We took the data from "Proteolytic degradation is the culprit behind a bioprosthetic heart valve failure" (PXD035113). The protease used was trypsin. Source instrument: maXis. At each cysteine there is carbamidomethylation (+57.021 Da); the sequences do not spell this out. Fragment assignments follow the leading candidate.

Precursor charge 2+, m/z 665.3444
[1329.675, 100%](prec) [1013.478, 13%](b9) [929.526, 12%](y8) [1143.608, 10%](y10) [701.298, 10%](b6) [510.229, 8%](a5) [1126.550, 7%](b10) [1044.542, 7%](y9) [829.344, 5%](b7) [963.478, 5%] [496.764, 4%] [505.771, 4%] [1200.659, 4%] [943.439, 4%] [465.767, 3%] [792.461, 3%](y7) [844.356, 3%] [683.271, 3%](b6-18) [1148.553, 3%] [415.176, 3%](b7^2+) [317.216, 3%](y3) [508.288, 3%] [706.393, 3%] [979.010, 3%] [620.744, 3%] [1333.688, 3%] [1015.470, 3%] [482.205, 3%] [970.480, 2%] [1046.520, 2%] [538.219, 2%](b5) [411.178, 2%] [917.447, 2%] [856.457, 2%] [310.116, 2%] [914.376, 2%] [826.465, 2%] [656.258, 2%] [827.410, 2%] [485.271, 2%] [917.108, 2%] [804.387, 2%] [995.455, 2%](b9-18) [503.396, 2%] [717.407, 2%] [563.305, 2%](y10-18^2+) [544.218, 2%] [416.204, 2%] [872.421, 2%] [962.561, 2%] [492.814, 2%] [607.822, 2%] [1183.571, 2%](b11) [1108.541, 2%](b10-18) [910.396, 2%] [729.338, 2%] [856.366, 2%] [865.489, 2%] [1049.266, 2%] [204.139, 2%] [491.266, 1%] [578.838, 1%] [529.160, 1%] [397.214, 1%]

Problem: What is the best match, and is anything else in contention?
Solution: GEVDHYQLALGK, 99%